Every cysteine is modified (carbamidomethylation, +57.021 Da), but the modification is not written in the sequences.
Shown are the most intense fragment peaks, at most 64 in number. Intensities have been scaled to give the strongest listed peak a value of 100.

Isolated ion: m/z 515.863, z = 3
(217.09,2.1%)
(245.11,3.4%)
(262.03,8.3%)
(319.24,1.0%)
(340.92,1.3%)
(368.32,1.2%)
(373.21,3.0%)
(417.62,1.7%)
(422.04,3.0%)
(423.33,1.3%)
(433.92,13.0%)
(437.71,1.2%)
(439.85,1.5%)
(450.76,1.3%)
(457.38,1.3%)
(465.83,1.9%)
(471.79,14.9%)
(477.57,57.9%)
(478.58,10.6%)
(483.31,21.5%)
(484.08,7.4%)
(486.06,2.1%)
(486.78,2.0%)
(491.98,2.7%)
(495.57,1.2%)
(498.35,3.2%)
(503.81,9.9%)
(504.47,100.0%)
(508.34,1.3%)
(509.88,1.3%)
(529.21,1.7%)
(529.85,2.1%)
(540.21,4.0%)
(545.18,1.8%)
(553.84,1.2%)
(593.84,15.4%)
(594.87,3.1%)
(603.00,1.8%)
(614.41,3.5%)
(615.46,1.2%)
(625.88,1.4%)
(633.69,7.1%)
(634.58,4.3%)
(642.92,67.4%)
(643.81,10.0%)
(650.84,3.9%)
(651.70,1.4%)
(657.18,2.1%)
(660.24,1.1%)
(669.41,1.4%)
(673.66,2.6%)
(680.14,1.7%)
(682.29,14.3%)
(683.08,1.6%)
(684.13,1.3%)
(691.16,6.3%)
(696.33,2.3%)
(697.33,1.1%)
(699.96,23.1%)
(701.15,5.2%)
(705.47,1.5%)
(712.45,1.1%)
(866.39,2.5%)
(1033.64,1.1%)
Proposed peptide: FNGGHS[Phospho]PTQS[Phospho]PEK
Confidence: secure, 98%
Next best: none
Share of listed intensity explained: 38%
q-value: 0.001
Organism: Mus musculus
Observed mass: 1544.567 Da
Residues whose order the peaks leave open: G4-S6, P7-Q9, P11-K13
Explained peaks:
b2-NH3 245.11
b2 262.03
y3 373.21
y7++ 433.92
precursor-H3PO4+++ 483.31
b9++ 503.81
y4 540.21
y11-H3PO4++ 593.84
y10++ 614.41
y11-H2O++ 633.69
y11++ 642.92
y12-H3PO4++ 650.84
y12++ 699.96
y7 866.39

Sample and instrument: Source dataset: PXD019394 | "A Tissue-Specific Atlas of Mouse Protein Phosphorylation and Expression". Organism of origin: Mus musculus. Recorded for this sample: run type: fraction series; material: testis; extract: phosphopeptides, SCX-IMAC enrichment; fraction: 6. The enzyme used for digestion was trypsin. Instrument and fragmentation method: LTQ Orbitrap, CID. Expect fragment mass errors of up to 0.5 m/z.